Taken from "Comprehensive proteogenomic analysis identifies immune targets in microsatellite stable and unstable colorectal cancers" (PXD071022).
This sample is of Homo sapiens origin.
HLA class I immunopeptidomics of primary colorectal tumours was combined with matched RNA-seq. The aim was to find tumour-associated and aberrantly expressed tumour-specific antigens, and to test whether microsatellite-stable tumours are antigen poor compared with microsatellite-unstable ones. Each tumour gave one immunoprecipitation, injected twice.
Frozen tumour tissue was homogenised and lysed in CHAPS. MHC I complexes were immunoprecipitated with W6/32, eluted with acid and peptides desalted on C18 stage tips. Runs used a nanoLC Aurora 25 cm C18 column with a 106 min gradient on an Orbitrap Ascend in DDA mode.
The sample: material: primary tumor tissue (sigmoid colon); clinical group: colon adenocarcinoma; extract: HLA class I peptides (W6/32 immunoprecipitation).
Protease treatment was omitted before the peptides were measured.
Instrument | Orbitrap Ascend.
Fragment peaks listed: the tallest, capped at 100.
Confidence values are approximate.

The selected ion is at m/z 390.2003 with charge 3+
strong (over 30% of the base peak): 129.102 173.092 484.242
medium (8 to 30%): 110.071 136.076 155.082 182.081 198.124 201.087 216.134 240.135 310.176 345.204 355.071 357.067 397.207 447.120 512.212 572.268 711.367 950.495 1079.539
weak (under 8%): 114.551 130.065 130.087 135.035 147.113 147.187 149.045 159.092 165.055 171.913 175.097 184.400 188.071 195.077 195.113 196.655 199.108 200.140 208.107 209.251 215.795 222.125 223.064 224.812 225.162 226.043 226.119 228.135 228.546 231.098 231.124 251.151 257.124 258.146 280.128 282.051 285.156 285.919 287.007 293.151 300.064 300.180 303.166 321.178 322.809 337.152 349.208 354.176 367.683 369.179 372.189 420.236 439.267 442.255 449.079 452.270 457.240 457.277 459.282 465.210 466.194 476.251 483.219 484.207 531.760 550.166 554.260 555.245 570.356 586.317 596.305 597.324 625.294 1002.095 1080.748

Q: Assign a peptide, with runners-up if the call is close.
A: AEEKNISSKY [confident, 99%]

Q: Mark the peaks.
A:
immonium Y	136.076
a2	173.092
y1	182.081
y3^2	199.108
b2	201.087
internal SSK-18	285.156
y2-17	293.151
internal SSK	303.166
y2	310.176
internal EKN-18	354.176
internal EKN	372.189
y3	397.207
y7^2	420.236
y4	484.242
b5-18	554.260
b5-17	555.245
b5	572.268
y5	597.324
y6	711.367
y8-18	950.495
y9-18	1079.539

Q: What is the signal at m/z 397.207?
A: The ion y3 accounts for m/z 397.207: the last 3 residues (SKY), charge 1+.

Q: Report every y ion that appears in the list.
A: y1, y2, y3, y4, y5, y6 and y7.

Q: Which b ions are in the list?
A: b2 and b5.